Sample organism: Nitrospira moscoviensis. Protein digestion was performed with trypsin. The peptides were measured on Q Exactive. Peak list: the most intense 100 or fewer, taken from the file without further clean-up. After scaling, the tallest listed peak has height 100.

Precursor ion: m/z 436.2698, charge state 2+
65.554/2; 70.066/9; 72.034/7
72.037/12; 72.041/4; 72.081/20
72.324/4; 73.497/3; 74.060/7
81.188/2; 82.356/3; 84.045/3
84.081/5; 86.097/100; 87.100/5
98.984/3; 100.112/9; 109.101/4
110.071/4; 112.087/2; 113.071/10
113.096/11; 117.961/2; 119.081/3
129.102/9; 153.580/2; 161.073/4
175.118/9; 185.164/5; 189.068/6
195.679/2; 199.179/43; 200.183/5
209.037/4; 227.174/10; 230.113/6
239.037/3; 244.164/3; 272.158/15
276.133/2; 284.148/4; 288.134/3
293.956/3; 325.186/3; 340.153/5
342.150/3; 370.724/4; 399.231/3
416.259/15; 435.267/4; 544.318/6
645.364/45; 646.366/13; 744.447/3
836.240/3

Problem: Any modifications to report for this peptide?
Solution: The answer is no.

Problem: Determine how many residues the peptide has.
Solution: The peptide has 8 residues.

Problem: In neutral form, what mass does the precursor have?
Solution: 870.525 Da, from (m/z − 1.00728) × 2.

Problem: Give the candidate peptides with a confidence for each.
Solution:
1. LITQAGLR (98%)

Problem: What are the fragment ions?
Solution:
- Imm-L/I, 86.097
- y6, 645.364
- a2, 199.179
- y4, 416.259
- y6+i, 646.366
- b2, 227.174
- y1, 175.118
- Imm-T, 74.060
- TQ internal, 230.113
- y5, 544.318
- Imm-L/I+i, 87.100
- a2+i, 200.183
- y7-18^2, 370.724
- y4-17, 399.231
- Imm-Q-17, 84.045
- Imm-R-17, 112.087

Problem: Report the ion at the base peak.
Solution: Peak at m/z 86.097, assigned Imm-L/I: the immonium ion of leucine or isoleucine.